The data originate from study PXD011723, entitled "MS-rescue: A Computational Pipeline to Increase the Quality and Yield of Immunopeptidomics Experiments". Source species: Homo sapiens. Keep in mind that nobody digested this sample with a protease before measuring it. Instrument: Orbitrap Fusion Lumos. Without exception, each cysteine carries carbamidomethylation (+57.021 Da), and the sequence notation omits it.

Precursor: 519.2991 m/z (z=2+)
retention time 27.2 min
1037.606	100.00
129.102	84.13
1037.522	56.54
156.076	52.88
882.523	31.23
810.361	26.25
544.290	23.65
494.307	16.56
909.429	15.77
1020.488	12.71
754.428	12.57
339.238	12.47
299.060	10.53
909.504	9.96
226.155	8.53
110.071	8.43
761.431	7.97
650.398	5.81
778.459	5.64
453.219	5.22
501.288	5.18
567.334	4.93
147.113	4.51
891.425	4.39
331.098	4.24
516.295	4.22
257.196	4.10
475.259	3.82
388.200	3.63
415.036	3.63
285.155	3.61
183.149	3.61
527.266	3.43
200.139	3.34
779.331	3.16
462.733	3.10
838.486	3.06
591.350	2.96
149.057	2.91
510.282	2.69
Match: KMQGVPLKH (confidence 99%)
PTMs: none; Molecular formula: C46H80N14O11S; Precursor mass error: -1.5 ppm; Intensity explained: 35%; Bonds covered: 6 of 8; Protein match: DNA-binding protein SATB1 (SATB1, Q01826); Position in protein: 51-59; Organism: Homo sapiens
Fragment annotation:
110.071 → immonium H
156.076 → y1
285.155 → int. QGV
339.238 → int. PLK
388.200 → b3
494.307 → y4
516.295 → a5
527.266 → b5-NH3
544.290 → b5
650.398 → y6
754.428 → b7
761.431 → y7-NH3
778.459 → y7
882.523 → b8
909.504 → y8